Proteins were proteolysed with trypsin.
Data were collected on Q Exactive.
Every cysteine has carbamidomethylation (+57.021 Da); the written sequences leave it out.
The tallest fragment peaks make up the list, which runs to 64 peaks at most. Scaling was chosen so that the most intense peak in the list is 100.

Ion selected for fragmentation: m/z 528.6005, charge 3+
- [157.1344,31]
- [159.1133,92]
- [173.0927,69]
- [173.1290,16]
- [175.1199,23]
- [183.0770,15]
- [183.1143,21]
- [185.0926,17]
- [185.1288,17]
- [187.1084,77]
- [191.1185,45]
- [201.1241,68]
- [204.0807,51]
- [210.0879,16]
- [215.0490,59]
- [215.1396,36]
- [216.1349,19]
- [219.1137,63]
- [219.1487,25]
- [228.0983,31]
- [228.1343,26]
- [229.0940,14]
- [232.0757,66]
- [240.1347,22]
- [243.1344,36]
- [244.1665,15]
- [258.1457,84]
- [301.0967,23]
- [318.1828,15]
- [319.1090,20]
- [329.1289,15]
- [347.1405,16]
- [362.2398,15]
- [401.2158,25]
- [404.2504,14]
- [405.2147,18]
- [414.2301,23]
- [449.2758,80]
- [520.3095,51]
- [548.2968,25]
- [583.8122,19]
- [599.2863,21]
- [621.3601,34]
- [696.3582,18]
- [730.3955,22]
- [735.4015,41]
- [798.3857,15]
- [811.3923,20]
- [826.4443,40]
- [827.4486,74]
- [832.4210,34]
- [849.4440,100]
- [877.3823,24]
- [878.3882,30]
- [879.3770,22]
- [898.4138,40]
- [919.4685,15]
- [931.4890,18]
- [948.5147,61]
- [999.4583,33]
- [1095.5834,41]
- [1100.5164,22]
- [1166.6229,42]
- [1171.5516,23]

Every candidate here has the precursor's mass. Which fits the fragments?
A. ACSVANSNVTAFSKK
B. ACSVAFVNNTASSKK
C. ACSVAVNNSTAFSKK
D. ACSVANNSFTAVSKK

B = ACSVAFVNNTASSKK. Matched b and y ions per candidate: 7 for A, 13 for B, 7 for C and 7 for D.

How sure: confident
Annotation:
204.0807 → a2+
216.1349 → y4-H2O++
232.0757 → b2+
240.1347 → internal-SVA-H2O
258.1457 → internal-SVA
301.0967 → b3-H2O+
318.1828 → internal-VAF
319.1090 → b3+
329.1289 → internal-CSV-H2O
347.1405 → internal-CSV
362.2398 → y3+
405.2147 → internal-SVAF
449.2758 → y4+
520.3095 → y5+
548.2968 → y10++
583.8122 → y11++
621.3601 → y6+
735.4015 → y7+
832.4210 → y8-NH3+
849.4440 → y8+
931.4890 → y9-NH3+
948.5147 → y9+
1095.5834 → y10+
1166.6229 → y11+